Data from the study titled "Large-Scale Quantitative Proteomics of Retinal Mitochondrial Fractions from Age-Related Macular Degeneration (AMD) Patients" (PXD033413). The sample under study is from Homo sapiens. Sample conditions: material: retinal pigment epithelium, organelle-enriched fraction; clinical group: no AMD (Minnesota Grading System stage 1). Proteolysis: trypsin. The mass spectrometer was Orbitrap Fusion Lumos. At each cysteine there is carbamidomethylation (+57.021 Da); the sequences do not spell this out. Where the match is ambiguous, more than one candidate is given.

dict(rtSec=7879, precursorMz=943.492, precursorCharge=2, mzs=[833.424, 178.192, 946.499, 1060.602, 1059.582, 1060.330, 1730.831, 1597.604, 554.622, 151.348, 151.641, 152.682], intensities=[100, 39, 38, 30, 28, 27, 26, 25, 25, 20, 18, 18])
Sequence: TVSYTQFLLPTNAFGAR
Est. probability: 60%
Observed mass: 1884.969 Da
Identified fragments: y8 at 833.42 | y9 at 946.50 | y10 at 1059.58